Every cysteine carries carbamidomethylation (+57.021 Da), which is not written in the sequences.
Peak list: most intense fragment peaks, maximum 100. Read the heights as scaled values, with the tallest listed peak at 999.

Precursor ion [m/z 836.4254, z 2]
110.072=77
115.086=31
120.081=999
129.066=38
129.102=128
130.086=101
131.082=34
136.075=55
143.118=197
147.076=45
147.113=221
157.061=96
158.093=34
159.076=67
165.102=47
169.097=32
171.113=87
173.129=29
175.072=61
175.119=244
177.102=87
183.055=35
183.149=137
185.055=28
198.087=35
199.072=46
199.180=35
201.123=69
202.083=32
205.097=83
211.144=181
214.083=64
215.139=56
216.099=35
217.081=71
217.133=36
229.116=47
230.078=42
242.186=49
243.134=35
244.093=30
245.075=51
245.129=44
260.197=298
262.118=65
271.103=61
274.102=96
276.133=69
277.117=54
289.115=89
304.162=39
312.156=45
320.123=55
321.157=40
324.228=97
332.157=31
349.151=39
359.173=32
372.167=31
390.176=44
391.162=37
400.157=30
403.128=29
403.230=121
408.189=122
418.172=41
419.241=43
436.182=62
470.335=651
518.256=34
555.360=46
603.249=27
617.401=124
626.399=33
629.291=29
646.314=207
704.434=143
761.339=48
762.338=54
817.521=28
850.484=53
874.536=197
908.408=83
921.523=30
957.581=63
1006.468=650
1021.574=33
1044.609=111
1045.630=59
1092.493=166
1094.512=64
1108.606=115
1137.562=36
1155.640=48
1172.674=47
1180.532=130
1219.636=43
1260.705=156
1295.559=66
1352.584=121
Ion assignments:
147.11 y1 +K
260.20 y2 +L
470.34 y4 +PI
617.40 y5 +F
704.43 y6 +S
817.52 y7 +L
874.54 y8 +G
1021.57 y9 +M(ox)
1108.61 y10 +S
175.07 b2 +SS
289.12 b4 +GG
436.18 b5 +F
129.10 y1-H2O
130.09 y1-NH3
242.19 y2-H2O
957.58 y9-CH4SO
1044.61 y10-CH4SO
1172.67 y11-CH4SO
1219.64 y11-NH3
157.06 b2-H2O
214.08 b3-H2O
271.10 b4-H2O
418.17 b5-H2O
147.08 a2
408.19 a5
202.08 int. SGG
262.12 int. GGF
324.23 int. PIL
349.15 int. SGGF
390.18 int. GGFQ
120.08 F immonium
Proposed sequence: SSGGFQSM(ox)GLSFPILK
ID confidence: 0.99
Modifications: oxidation on M8
Chemical formula: C75H118N18O23S
Calculated mass: 1670.8338 Da
Mass error: +1.5 ppm
Explained intensity: 46%
Cleavages seen: 12 of 15
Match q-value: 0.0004
Observed mass: 1670.836 Da
Residues whose order the peaks leave open: P13-I14

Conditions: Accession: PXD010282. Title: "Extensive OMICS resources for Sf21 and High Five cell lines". Organisms in this study: Spodoptera frugiperda and Trichoplusia ni. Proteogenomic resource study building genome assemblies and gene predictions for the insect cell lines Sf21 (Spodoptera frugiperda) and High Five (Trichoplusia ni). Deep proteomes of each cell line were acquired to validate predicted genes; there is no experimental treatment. The protease used was trypsin. Note that fragments of known charge are reported as if singly charged.